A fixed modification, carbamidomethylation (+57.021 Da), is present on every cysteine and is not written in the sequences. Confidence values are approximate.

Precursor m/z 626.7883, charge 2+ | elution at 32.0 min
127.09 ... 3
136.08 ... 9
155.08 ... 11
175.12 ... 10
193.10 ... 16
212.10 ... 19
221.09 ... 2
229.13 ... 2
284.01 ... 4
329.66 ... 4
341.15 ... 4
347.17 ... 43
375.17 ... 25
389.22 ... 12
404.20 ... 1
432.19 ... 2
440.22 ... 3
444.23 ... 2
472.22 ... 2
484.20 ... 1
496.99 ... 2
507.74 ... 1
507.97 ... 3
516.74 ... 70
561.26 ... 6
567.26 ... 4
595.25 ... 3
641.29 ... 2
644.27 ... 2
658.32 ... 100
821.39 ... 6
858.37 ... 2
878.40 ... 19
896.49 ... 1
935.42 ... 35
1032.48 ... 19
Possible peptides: {"GYPGGYPGDVDR": "99%"}
PTMs: none | Elemental formula: C55H77N15O19 | Error: +8.0 ppm | Intensity explained: 95% | Bond coverage: 8 of 11 | Observed mass: 1251.562 Da | Order not fixed by the main ion series: G1-Y2, G8-D9, V10-D11
Matched peaks: 175.12 (y1); 389.22 (y3); 561.26 (y5); 658.32 (y6); 329.66 (y6++); 821.39 (y7); 878.40 (y8); 935.42 (y9); 1032.48 (y10); 516.74 (y10++); 221.09 (b2); 375.17 (b4); 432.19 (b5); 595.25 (b6); 641.29 (y6-NH3); 507.74 (y10-H2O++); 193.10 (a2); 347.17 (a4); 404.20 (a5); 567.26 (a6); 127.09 (int. PG-CO); 155.08 (int. PG); 212.10 (int. PGG); 472.22 (int. PGGYP); 484.20 (int. PGDVD); 136.08 (imm Y)

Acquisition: The sample analysed here came from Homo sapiens. The method of fragmentation was HCD.